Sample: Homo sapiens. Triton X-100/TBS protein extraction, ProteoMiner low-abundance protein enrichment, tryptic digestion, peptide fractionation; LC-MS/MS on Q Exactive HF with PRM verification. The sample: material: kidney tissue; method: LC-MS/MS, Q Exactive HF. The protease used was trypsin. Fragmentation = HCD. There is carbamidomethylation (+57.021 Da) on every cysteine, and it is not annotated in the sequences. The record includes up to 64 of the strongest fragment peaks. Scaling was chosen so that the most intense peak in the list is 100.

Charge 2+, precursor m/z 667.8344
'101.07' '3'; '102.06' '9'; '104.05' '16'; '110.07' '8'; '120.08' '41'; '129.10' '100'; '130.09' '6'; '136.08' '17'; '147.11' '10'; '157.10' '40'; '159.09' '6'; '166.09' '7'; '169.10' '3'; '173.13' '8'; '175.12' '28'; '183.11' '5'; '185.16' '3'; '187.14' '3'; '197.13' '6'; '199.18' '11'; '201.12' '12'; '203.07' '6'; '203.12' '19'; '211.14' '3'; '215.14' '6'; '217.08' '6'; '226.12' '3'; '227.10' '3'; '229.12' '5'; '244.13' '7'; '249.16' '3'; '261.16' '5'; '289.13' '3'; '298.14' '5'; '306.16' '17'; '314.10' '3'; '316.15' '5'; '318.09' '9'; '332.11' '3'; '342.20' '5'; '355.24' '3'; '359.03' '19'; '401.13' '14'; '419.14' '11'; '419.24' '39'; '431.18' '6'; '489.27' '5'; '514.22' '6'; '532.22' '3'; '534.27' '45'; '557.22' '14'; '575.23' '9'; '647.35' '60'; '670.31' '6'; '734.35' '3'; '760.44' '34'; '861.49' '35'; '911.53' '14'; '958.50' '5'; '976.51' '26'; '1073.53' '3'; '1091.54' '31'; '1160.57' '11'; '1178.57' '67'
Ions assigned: a1 at 129.10, y10 at 1178.57, y5 at 647.35, y4 at 534.27, b1 at 157.10, y3 at 419.24, y7 at 861.49, y6 at 760.44, y9 at 1091.54, y1 at 175.12, y8 at 976.51, y2 at 306.16, imm. M at 104.05, b5-H2O at 557.22, int LD-CO at 201.12, int SDDT at 419.14, int SDD at 318.09, b5 at 575.23, b2 at 244.13, int TL at 215.14, int TL-H2O at 197.13, int SD at 203.07, int DT at 217.08, b6-H2O at 670.31, y8-H2O at 958.50, int LLD at 342.20, int LD at 229.12, int DDT at 332.11, int TL-CO at 187.14, int DDT-H2O at 314.10, y9-H2O at 1073.53, y2-NH3 at 289.13, b2-H2O at 226.12
Proposed peptide: [Carbamyl]-LSDDTLLDIMR [very high, 99%]
Mods: carbamylation on the N-terminus
Molecular formula: C55H95N15O21S
Monoisotopic mass: 1333.6548 Da
Intensity explained: 72%
Taxon: Homo sapiens
Residues whose order the peaks leave open: none